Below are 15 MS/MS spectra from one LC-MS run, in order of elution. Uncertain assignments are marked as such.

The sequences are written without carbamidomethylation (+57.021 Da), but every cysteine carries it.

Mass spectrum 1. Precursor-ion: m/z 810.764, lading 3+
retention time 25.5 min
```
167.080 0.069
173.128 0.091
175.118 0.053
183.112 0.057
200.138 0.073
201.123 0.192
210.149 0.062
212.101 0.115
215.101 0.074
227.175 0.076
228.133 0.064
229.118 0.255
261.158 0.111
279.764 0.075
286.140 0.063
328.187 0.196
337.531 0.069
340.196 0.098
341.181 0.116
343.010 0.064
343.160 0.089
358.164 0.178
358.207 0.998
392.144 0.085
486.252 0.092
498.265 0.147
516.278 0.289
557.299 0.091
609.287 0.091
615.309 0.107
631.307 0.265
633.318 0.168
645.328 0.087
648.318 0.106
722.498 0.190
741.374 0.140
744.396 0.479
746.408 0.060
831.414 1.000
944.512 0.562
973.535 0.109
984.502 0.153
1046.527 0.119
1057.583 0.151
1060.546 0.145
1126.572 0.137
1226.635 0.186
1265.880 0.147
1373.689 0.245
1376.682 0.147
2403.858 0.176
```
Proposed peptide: IDVVDQAKIDEFLLSLDGTPNK
Match confidence: 0.99
Fragment ions:
ion	m/z
y8	831.414
y3	358.207
y9	944.512
y7	744.396
y5	516.278
y6	631.307
b2	229.118
b12	1373.689
b3	328.187
a2	201.123
b11	1226.635
internal IDE	358.164
y10	1057.583
y5-H2O	498.265
b7	741.374
y3-NH3	341.181
internal PN	212.101
y2	261.158
y3-H2O	340.196
internal VDQ	343.160
internal DEF	392.144
internal LL	227.175
internal DV	215.101
internal AK	200.138
internal LDG	286.140

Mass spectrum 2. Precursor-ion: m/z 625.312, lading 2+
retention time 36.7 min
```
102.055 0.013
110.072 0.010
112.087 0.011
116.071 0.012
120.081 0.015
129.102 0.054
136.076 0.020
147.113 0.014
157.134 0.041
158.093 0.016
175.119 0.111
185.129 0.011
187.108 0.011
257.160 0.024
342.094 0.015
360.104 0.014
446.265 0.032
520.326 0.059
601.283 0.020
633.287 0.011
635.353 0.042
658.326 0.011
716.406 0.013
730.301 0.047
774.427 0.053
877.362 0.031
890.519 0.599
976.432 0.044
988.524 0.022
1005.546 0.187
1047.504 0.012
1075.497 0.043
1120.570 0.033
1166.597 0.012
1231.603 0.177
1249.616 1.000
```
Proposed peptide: EDDVRDFVVR
Match confidence: 0.99
Fragment ions:
ion	m/z
parent	1249.616
y7	890.519
y8	1005.546
y1	175.119
y4	520.326
y6-NH3	774.427
b6	730.301
b8	976.432
b9	1075.497
y5	635.353
y9	1120.570
b7	877.362
y2-NH3	257.160
y8-NH3	988.524
y1-NH3	158.093
b3-H2O	342.094
imm(F)	120.081
b3	360.104
a1	102.055
a9	1047.504
imm(R-NH3)	112.087

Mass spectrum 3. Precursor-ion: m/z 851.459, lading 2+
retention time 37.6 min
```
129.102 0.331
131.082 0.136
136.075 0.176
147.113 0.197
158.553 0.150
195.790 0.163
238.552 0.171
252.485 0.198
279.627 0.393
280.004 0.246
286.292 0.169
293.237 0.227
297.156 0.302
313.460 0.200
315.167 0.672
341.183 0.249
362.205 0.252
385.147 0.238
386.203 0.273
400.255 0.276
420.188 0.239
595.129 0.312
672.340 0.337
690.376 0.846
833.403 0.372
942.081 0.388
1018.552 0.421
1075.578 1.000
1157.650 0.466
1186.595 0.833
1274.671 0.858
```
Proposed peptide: LSNLAQGGTAVGTGLNTK
Match confidence: 0.90
Fragment ions:
ion	m/z
y12	1075.578
y14	1274.671
y7	690.376
y13-NH3	1186.595
b3	315.167
y11	1018.552
y1-H2O	129.102
b3-H2O	297.156
internal SNLA	386.203
y3	362.205
y1	147.113

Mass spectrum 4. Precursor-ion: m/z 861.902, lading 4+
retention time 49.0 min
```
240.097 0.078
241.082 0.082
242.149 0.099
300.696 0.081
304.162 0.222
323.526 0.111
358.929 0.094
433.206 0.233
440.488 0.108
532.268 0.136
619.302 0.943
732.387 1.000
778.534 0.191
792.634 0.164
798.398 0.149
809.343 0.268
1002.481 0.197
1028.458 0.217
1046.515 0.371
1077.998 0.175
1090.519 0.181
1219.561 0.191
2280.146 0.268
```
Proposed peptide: LAEQAERYEEM(+15.99)VENM(+15.99)KAVASSGQELSVEER
Match confidence: 0.90
Fragment ions:
ion	m/z
y6	732.387
y5	619.302
y9	1046.515
y3	433.206
y2	304.162
b10	1219.561
b9	1090.519
b7	798.398
y4	532.268
internal AVA	242.149

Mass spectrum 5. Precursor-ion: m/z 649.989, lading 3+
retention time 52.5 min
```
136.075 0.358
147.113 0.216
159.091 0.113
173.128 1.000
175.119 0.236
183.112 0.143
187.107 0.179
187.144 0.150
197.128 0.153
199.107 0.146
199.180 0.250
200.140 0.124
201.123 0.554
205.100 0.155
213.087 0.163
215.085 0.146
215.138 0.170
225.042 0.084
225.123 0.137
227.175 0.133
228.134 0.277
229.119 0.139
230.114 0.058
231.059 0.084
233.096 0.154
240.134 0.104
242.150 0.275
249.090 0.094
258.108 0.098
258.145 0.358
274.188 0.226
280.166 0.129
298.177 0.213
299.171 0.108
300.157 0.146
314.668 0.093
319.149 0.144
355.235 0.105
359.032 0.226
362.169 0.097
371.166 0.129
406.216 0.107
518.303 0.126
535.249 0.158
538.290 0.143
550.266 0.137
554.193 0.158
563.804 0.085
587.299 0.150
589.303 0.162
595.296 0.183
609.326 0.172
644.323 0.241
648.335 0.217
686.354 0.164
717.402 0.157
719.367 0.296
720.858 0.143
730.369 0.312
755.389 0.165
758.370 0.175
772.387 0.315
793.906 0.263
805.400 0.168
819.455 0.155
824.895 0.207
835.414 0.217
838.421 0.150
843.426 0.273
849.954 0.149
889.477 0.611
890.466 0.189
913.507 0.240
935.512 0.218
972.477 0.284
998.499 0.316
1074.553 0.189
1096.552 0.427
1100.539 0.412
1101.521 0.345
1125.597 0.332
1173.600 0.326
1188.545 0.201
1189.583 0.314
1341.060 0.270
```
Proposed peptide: M(+15.99)TIADINPDMLKEGEVR
Match confidence: 0.90
Fragment ions:
ion	m/z
y10	1173.600
y14++	793.906
y11++	644.323
y1	175.119
y2	274.188
b3-CH4SO	298.177
y13++	758.370
y5	589.303
y6	717.402
y10++	587.299
b3	362.169
b2	249.090

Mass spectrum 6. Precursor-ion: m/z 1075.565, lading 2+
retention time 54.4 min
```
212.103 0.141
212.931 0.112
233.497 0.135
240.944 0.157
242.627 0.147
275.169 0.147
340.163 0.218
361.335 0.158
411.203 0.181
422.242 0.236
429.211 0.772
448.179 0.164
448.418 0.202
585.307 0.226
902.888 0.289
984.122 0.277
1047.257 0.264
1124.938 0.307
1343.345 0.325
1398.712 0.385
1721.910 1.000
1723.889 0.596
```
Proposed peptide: DNKAPIILQTSQGGAAYFAGK
Match confidence: 0.90
Fragment ions:
ion	m/z
y17	1721.910
b4	429.211
y14	1398.712
y4	422.242
y5	585.307
b3-H2O	340.163
b4-H2O	411.203
y3	275.169

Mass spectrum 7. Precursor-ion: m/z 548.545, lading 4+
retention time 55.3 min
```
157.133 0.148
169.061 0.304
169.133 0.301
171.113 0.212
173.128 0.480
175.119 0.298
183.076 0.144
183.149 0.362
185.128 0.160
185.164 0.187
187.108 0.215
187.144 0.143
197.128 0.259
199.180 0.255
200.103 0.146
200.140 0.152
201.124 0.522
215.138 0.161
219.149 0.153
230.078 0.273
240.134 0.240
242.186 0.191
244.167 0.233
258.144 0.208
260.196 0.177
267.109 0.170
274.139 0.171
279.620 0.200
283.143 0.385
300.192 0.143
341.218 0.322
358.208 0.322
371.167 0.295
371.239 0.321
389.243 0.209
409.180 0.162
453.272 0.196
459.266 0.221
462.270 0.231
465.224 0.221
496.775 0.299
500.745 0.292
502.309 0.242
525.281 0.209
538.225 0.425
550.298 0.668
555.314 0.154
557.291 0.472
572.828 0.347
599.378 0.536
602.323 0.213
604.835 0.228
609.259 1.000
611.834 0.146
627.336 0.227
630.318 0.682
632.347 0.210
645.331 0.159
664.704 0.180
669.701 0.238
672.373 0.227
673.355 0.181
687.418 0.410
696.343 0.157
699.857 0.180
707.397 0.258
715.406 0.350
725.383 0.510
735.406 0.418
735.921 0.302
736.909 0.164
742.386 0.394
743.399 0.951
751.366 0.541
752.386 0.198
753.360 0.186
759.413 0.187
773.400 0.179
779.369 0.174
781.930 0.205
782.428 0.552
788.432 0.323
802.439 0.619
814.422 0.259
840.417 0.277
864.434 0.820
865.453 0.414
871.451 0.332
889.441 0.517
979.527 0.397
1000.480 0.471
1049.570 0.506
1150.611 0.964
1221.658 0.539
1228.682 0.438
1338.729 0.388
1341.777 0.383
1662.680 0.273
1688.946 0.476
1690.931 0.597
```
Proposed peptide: HEAAEALGALGDKESLPLLEK
Match confidence: 0.90
Fragment ions:
ion	m/z
b6	609.259
y5	599.378
y11	1228.682
b5	538.225
y14++	735.406
y12	1341.777
y3	389.243
y2-H2O	258.144
b8	779.369
b2	267.109
b4	409.180
y5++	300.192

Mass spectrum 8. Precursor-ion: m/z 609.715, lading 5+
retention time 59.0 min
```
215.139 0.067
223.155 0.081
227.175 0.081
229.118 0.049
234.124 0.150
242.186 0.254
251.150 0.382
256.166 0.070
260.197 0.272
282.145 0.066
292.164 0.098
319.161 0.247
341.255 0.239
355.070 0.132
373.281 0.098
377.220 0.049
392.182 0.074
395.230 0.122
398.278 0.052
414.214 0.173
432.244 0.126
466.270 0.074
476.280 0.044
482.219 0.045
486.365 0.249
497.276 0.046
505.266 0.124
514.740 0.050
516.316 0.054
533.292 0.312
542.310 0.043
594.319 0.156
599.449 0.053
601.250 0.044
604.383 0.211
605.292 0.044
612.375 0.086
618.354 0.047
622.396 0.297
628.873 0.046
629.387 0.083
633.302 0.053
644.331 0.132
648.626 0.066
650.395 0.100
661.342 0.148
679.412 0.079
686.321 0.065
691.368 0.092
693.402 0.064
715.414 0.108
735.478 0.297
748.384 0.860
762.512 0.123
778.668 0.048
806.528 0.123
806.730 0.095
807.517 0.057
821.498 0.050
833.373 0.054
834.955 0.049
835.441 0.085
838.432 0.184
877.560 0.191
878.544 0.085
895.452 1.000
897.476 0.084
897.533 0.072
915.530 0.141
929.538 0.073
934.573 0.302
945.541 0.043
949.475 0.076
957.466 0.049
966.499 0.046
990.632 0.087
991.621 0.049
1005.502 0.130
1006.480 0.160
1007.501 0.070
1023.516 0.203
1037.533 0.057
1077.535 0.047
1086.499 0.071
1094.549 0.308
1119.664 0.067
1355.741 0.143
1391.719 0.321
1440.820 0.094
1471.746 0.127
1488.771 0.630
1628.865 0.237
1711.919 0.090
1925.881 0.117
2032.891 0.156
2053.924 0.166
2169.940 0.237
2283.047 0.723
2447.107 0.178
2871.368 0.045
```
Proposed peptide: IHYKSPSGDESSKWGEHEIDYILILK
Match confidence: 0.90
Fragment ions:
ion	m/z
b20	2283.047
b2	251.150
y2	260.197
y2-H2O	242.186
y4	486.365
y13	1628.865
b3	414.214
y6	762.512
b17	1925.881
y3	373.281
y8	990.632
a2	223.155
y9	1119.664
y5	599.449
y10++	628.873
b4	542.310

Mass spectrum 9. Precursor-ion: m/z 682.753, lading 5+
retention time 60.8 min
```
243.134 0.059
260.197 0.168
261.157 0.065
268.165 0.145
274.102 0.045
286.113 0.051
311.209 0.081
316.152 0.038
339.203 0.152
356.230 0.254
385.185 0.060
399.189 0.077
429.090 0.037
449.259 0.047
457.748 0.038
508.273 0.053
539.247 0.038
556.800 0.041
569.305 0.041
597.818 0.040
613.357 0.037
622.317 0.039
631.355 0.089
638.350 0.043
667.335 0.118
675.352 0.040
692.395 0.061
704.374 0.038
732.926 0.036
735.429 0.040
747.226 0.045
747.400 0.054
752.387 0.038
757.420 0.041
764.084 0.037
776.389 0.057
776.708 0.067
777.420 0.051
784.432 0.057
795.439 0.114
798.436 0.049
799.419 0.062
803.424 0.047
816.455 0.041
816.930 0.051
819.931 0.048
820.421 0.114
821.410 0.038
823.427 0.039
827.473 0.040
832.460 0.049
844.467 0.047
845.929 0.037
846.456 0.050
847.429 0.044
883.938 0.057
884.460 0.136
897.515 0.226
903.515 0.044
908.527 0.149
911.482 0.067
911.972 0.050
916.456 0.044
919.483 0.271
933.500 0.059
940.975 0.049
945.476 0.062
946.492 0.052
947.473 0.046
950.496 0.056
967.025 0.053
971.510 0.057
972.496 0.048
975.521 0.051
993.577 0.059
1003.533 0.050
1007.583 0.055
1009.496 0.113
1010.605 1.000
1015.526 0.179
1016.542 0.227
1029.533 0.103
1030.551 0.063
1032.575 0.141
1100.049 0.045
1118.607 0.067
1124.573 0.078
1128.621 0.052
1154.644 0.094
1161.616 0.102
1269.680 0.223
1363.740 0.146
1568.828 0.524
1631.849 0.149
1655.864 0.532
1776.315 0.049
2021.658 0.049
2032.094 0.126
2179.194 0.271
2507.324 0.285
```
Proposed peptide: GNNVIRPYTPVSDVNQSGEIDFVIKKYDGGK
Match confidence: 0.99
Fragment ions:
ion	m/z
y15	1655.864
y14	1568.828
y11	1269.680
b9	1015.526
y8	908.527
y6	667.335
y7	795.439
y10	1154.644
internal PVSD	399.189
y3	261.157
b4	385.185
y16-NH3++	883.938
y26+++	971.510
y9	1007.583
y13-H2O++	747.400
b9++	508.273
y7-H2O	777.420
b3	286.113
b18-H2O++	940.975
y15-NH3++	819.931
internal SGE	274.102
y20++	1100.049
b10++	556.800
b11-NH3++	597.818
y5	539.247
b8++	457.748

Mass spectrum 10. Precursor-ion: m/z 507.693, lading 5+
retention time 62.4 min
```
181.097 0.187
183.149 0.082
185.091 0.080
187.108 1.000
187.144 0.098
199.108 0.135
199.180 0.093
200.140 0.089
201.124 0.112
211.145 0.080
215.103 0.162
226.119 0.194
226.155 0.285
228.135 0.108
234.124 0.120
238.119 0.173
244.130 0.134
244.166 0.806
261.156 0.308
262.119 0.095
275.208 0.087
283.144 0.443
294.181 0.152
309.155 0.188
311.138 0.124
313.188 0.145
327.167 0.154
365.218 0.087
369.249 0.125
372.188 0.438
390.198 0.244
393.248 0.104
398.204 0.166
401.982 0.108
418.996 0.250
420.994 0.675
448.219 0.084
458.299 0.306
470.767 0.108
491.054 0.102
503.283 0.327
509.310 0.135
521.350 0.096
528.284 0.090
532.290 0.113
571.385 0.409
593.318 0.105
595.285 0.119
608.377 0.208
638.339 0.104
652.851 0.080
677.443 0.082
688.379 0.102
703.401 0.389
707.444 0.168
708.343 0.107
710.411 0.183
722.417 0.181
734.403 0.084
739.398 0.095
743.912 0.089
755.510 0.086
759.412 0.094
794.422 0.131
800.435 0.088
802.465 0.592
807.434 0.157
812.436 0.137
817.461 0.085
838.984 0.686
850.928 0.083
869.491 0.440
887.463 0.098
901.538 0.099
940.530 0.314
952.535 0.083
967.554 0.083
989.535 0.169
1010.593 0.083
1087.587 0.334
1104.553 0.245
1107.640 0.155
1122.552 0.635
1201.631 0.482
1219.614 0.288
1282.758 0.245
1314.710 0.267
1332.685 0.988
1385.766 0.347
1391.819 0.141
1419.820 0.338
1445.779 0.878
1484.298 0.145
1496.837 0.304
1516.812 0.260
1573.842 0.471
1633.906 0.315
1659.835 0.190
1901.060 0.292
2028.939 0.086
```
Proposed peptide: DVSPKPVVVKYGLNHVVSLIENK
Match confidence: 0.90
Fragment ions:
ion	m/z
a2	187.108
y7	802.465
y3-H2O	372.188
y6	703.401
y4	503.283
b15	1633.906
y2	261.156
b14	1496.837
b18-H2O	1901.060
y3	390.198
b2	215.103
internal SPK	313.188
y2-NH3	244.130
y8	901.538
b15++	817.461
internal YGLN	448.219
y13-H2O++	734.403

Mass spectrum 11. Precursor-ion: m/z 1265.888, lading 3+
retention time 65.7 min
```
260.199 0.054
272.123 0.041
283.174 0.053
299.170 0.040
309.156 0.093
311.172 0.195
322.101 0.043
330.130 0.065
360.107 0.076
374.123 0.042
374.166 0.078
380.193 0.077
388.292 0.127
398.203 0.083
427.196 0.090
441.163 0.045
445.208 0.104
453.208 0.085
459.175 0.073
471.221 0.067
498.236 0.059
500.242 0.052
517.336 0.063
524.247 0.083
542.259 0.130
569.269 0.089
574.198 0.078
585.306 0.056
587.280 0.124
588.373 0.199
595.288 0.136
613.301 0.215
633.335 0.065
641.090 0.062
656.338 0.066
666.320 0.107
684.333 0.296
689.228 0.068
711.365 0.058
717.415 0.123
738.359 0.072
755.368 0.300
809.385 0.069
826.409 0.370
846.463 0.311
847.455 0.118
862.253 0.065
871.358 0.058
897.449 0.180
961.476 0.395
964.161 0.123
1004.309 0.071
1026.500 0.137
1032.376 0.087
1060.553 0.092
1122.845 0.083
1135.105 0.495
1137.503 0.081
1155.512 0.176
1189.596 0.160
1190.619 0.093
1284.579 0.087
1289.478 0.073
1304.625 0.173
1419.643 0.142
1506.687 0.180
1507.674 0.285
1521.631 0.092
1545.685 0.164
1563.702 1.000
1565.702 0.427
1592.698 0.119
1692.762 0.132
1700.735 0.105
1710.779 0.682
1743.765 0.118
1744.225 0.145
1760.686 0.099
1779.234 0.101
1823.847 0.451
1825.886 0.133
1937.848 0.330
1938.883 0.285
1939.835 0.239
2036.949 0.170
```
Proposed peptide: APAASGSAAAAAEEEDDEDVDLFGSDDEVDEEAEKLK
Match confidence: 0.99
Fragment ions:
ion	m/z
y14	1563.702
y15	1710.779
y16	1823.847
y8	961.476
b11	826.409
y7	846.463
b10	755.368
b9	684.333
y17	1938.883
b8	613.301
y5	588.373
b4	311.172
b12	897.449
y13	1506.687
b14	1155.512
y11	1304.625
y14-H2O	1545.685
y10	1189.596
y12	1419.643
b13	1026.500
b8-H2O	595.288
y15-H2O	1692.762
b7	542.259
y3	388.292
y6	717.415
b9-H2O	666.320
y9	1060.553
b15	1284.579
b5	398.203
b7-H2O	524.247
b14-H2O	1137.503
b5-H2O	380.193
internal EDD	360.107
internal AEEE	459.175
internal PAASGS	471.221
a9	656.338
internal AEE	330.130
y4	517.336
y2	260.199
internal EED	374.123
internal AAE	272.123

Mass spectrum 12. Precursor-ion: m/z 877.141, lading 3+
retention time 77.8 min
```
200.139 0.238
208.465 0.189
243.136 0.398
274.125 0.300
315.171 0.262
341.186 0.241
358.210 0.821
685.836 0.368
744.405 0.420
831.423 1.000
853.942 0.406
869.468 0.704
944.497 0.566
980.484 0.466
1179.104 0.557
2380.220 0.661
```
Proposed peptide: AKIDVVDQAKIDEFLLSLDGTPNK
Match confidence: 0.60
Fragment ions:
ion	m/z
y8	831.423
y3	358.210
b8	869.468
y9	944.497
y3-NH3	341.186
b2	200.139

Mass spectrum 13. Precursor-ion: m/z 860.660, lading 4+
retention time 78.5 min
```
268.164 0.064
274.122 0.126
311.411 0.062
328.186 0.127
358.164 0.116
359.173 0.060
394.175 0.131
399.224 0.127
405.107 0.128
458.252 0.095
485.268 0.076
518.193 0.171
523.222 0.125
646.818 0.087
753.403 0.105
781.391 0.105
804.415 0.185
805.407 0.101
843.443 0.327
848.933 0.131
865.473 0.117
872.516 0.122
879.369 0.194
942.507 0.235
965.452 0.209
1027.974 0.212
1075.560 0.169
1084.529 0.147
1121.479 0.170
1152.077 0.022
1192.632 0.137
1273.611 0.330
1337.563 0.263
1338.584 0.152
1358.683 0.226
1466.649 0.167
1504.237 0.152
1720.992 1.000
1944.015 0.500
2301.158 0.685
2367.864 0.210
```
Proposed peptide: KIMDQGGLVSDEIMVNMIKSELENNQECSK
Match confidence: 0.90
Fragment ions:
ion	m/z
b21-H2O	2301.158
b12	1273.611
b8	843.443
y11	1337.563
b9	942.507
y7	879.369
y9	1121.479
y3	394.175
y4	523.222
internal NMI	359.173

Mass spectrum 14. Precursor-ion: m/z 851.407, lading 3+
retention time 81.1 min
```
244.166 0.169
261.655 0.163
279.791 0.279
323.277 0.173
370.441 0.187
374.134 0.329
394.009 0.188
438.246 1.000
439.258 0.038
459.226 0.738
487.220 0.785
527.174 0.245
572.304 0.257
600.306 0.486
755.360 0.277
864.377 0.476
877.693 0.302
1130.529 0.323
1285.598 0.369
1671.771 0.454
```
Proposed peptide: (-17.03)-QFDLILLGCGPDGHTCSLFPGHK
Match confidence: 0.60
Fragment ions:
ion	m/z
y4	438.246
b4	487.220
a4	459.226
b5	600.306
b3	374.134
y14++	755.360

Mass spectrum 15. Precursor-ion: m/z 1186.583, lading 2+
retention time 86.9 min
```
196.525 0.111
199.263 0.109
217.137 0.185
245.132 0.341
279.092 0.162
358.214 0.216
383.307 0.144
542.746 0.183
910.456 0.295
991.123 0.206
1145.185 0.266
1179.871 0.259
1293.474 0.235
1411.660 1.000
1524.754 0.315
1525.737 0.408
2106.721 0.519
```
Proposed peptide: MLIFEDVISGDELLSDAYDVK
Match confidence: 0.90
Fragment ions:
ion	m/z
y13	1411.660
b2	245.132
y14	1524.754
y8	910.456
b3	358.214
a2	217.137

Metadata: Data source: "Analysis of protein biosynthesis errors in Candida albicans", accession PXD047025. This one is from Candida albicans. Sample details: strain: T0; genotype: wild type; material: cells; medium: YPD; time: exponential phase (OD 1.0-1.5). Protease for the digest: trypsin. The instrument in this experiment was Q Exactive.